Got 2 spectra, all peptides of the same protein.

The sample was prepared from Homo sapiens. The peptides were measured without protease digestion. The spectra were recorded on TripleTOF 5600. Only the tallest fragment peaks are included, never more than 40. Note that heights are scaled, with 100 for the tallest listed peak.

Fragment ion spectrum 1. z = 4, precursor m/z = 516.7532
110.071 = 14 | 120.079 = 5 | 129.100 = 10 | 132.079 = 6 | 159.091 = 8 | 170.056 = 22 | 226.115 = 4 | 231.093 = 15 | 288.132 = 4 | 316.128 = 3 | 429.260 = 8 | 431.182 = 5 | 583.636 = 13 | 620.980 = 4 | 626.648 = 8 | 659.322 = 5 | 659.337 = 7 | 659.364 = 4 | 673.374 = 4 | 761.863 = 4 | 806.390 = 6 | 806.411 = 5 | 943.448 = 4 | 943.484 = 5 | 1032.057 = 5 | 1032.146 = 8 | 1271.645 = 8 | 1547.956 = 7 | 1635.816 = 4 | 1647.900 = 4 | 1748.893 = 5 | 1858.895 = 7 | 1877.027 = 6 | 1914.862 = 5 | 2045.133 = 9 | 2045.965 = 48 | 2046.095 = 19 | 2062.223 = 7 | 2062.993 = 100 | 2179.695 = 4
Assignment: WELLNHAQEHFGKDKPD 99%
Marked peaks:
110.071 = 14 imm(H) | 120.079 = 5 imm(F) | 129.100 = 10 n/a | 132.079 = 6 n/a | 159.091 = 8 imm(W) | 170.056 = 22 n/a | 226.115 = 4 n/a | 231.093 = 15 y2 | 288.132 = 4 a2 | 316.128 = 3 b2 | 429.260 = 8 n/a | 431.182 = 5 n/a | 583.636 = 13 y15^3 | 620.980 = 4 n/a | 626.648 = 8 y16^3 | 659.322 = 5 n/a | 659.337 = 7 y6 | 659.364 = 4 n/a | 673.374 = 4 n/a | 761.863 = 4 y13^2 | 806.390 = 6 n/a | 806.411 = 5 y7 | 943.448 = 4 y8 | 943.484 = 5 n/a | 1032.057 = 5 n/a | 1032.146 = 8 n/a | 1271.645 = 8 y11 | 1547.956 = 7 n/a | 1635.816 = 4 y14 | 1647.900 = 4 n/a | 1748.893 = 5 y15 | 1858.895 = 7 n/a | 1877.027 = 6 n/a | 1914.862 = 5 n/a | 2045.133 = 9 n/a | 2045.965 = 48 n/a | 2046.095 = 19 n/a | 2062.223 = 7 n/a | 2062.993 = 100 n/a | 2179.695 = 4 n/a

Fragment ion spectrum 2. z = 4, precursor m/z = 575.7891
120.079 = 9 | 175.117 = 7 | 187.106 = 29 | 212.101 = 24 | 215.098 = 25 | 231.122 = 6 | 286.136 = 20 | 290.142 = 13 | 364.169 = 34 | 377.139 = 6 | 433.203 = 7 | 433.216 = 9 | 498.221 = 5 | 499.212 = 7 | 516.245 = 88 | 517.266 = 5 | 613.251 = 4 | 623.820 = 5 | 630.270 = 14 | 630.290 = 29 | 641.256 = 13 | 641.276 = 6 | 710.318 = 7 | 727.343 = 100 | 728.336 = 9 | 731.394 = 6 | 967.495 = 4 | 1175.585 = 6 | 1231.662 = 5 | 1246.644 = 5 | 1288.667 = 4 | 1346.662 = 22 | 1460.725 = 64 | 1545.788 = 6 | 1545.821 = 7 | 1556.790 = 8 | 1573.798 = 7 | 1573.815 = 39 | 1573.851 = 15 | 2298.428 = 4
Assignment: DVAFVKHSTVFDNLPNPEDR 99%
Marked peaks:
120.079 = 9 imm(F) | 175.117 = 7 y1 | 187.106 = 29 a2 | 212.101 = 24 int(PN) | 215.098 = 25 b2 | 231.122 = 6 n/a | 286.136 = 20 b3 | 290.142 = 13 y2 | 364.169 = 34 y6^2 | 377.139 = 6 int(FDN) | 433.203 = 7 b4 | 433.216 = 9 n/a | 498.221 = 5 y4-H2O | 499.212 = 7 y4-NH3 | 516.245 = 88 y4 | 517.266 = 5 n/a | 613.251 = 4 y5-NH3 | 623.820 = 5 n/a | 630.270 = 14 n/a | 630.290 = 29 y5 | 641.256 = 13 n/a | 641.276 = 6 n/a | 710.318 = 7 y6-NH3 | 727.343 = 100 y6 | 728.336 = 9 y6 isotope | 731.394 = 6 n/a | 967.495 = 4 b9-H2O | 1175.585 = 6 n/a | 1231.662 = 5 b11 | 1246.644 = 5 n/a | 1288.667 = 4 n/a | 1346.662 = 22 b12 | 1460.725 = 64 b13 | 1545.788 = 6 a14 | 1545.821 = 7 n/a | 1556.790 = 8 b14-NH3 | 1573.798 = 7 b14 | 1573.815 = 39 n/a | 1573.851 = 15 n/a | 2298.428 = 4 n/a

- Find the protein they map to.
  Serotransferrin (TF, Q29443, Bos taurus).

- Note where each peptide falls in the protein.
  DVAFVKHSTVFDNLPNPEDR (224-243), WELLNHAQEHFGKDKPD (287-303).

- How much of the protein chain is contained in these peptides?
  37 of 704 residues; coverage 5%.